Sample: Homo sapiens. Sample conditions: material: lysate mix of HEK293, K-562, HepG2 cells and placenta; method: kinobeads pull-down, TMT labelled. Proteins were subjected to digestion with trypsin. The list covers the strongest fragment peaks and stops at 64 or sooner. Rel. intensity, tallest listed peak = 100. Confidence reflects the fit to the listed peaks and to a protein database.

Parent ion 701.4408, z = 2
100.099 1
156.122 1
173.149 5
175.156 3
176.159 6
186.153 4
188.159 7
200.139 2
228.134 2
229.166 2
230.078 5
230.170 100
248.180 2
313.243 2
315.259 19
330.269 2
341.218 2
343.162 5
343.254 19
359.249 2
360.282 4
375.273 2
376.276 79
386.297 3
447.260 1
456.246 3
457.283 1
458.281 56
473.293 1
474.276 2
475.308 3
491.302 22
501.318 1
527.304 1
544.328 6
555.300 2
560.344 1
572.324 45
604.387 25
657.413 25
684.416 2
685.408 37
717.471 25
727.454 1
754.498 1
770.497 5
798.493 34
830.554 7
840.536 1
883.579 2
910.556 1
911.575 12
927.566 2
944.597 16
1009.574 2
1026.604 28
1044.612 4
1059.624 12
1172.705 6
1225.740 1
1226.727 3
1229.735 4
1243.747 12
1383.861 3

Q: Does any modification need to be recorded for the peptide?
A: Yes, the peptide bears a TMT 6/10/11-plex tag on the N-terminus and a TMT 6/10/11-plex tag on K8.

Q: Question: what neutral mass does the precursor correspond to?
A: A neutral mass of 1400.867 Da follows from (m/z − 1.00728) × 2.

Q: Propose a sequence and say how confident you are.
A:
1. [TMT6plex]-LDNILLDK[TMT6plex] (0.99)

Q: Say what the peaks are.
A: 200.14 -> int. NI-CO; 228.13 -> int. NI; 230.08 -> int. DN; 230.17 -> cleaved tag; 315.26 -> a1; 341.22 -> int. NIL; 343.16 -> int. DNI; 343.25 -> b1; 359.25 -> y1-NH3; 376.28 -> y1; 456.25 -> int. DNIL; 458.28 -> b2; 473.29 -> y2-H2O; 474.28 -> y2-NH3; 491.30 -> y2; 544.33 -> a3; 555.30 -> b3-NH3; 572.32 -> b3; 604.39 -> y3; 657.41 -> a4; 685.41 -> b4; 717.47 -> y4; 770.50 -> a5; 798.49 -> b5; 830.55 -> y5; 883.58 -> a6; 911.58 -> b6; 927.57 -> y6-NH3; 944.60 -> y6; 1009.57 -> b7-NH3; 1026.60 -> b7; 1059.62 -> y7

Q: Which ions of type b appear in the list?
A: b1, b2, b3, b4, b5, b6 and b7.

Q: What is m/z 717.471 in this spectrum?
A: The identity of the m/z 717.471 peak is y4: the last 4 residues (LLDK), charge 1+.